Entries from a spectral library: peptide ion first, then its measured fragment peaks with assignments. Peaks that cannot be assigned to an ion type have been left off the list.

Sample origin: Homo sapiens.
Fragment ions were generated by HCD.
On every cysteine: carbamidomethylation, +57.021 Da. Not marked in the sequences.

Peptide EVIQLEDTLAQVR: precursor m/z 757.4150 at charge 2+
175.119 19 y1
185.165 8 internal VI-CO
201.123 56 a2
211.108 11 b2-H2O
213.159 8 internal VI
214.155 10 internal IQ-CO
229.118 80 b2
242.150 66 internal IQ
274.187 10 y2
324.191 21 b3-H2O
341.218 7 internal VIQ
342.205 14 b3
371.191 6 internal QLE
402.246 10 y3
452.250 8 b4-H2O
470.262 11 b4
473.283 31 y4
577.810 31 y10-H2O++
586.364 10 y5
687.414 38 y6
802.444 56 y7
913.477 8 y8-H2O
931.484 97 y8
1044.569 100 y9
1154.609 13 y10-H2O
1155.594 26 y10-NH3
1172.630 47 y10
1285.714 15 y11
Estimated probability: 0.99